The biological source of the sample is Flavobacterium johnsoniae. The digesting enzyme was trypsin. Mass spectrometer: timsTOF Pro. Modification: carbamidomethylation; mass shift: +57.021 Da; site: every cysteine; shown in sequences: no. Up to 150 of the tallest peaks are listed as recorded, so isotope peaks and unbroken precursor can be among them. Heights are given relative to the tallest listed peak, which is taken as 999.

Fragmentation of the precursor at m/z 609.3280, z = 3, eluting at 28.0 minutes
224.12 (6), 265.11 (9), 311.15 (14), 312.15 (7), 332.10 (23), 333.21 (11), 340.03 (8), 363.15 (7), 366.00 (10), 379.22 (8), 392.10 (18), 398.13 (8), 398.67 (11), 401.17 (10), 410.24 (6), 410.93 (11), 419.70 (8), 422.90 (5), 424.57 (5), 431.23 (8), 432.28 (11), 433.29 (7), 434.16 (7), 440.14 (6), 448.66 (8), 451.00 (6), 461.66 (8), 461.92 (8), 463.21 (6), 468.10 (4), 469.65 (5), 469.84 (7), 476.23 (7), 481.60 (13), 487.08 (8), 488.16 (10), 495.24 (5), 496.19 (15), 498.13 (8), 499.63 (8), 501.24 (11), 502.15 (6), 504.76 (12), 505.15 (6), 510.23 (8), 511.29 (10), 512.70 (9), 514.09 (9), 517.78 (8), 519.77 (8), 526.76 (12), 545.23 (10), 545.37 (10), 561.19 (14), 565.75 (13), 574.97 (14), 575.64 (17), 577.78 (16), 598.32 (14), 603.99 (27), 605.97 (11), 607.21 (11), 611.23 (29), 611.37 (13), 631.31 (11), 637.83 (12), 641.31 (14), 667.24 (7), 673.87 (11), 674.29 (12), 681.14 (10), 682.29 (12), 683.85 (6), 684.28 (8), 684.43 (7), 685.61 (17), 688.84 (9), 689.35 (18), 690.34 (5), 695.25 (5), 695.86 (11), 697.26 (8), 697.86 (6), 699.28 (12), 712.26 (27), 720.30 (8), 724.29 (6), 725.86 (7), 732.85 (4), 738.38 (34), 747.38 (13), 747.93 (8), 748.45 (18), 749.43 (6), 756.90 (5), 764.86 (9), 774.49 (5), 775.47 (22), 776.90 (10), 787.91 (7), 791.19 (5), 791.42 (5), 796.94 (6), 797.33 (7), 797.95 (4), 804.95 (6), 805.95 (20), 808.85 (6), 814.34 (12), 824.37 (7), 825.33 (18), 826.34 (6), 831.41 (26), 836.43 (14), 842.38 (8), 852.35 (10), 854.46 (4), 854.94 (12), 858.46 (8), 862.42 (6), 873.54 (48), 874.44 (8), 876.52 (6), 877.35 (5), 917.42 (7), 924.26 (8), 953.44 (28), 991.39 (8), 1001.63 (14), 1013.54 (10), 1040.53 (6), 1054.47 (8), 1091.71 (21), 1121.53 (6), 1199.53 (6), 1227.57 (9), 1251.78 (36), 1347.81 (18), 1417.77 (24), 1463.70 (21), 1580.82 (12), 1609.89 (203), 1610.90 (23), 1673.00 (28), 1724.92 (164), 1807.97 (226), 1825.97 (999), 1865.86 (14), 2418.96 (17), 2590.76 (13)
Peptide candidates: {"TDDENHIKVTQIVSVK": "99%"}
Chemical formula: C78H132N22O28
Calculated monoisotopic mass: 1824.9581 Da
Share of listed intensity explained: 56%
Protein match: DUF3221 domain-containing protein (SAMN05444388_11147, A0A1M5TA85)
Protein positions: 90-105
Peak annotations:
333.21,y3
379.22,y7-NH3++
432.28,y4
526.76,b9++
545.37,y5
575.64,y15+++
641.31,b11++
688.84,b12-H2O++
689.35,b12-NH3++
697.86,b12++
712.26,b6
738.38,b13-H2O++
747.38,b13++
747.93,y13++
774.49,y7
796.94,y14-NH3++
825.33,b7
826.34,b7 M+1
831.41,b15-H2O++
854.46,y15-NH3++
873.54,y8
953.44,b8
1001.63,y9
1251.78,y11
1347.81,y12-H2O
1580.82,b14
1609.89,y14
1610.90,y14 M+1
1724.92,y15
1825.97,prec